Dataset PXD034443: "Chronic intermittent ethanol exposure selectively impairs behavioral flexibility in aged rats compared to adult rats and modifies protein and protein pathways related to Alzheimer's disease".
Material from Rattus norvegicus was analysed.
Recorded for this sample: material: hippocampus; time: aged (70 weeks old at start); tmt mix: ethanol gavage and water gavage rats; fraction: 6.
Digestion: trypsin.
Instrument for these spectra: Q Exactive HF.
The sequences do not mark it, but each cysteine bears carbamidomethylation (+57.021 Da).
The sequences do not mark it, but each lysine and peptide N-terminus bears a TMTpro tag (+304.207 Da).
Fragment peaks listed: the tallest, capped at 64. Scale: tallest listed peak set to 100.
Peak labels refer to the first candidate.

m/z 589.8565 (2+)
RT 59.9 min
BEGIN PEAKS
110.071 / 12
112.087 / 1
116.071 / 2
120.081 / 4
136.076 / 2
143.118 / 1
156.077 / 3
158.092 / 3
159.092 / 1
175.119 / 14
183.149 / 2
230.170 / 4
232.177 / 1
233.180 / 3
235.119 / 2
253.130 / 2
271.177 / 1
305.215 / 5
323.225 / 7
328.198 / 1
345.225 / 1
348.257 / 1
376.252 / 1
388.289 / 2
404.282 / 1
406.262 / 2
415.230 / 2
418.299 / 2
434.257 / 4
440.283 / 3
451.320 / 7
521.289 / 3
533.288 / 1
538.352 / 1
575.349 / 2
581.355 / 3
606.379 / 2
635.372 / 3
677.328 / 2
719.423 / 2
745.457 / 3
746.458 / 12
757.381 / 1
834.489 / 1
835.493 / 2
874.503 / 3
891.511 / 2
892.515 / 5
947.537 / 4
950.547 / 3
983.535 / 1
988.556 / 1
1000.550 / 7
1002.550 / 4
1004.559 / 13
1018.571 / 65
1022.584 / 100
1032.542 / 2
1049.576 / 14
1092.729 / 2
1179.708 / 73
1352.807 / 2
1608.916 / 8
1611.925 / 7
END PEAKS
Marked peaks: Imm-R-17 (112.087) | y1-17 (158.092) | y1 (175.119) | y2-17 (271.177) | cleaved tag (305.215) | y3-17 (328.198) | y3 (345.225) | a1 (406.262) | y4-17 (415.230) | b1 (434.257) | b2 (521.289) | a3 (606.379) | y7 (745.457) | b5 (834.489) | b6 (891.511)
Interpretation: ESLLSGIR [fairly high, 90%]
Mods: only the fixed ones; Monoisotopic mass: 1177.6991 Da; Explained intensity: 10%; Backbone bonds with an ion: 5 of 7; Protein: Rho guanine nucleotide exchange factor 28 (Arhgef28, P0C6P5); Position in protein: 545-552; Precursor neutral mass: 1177.698 Da; Order not fixed by the main ion series: L3-S5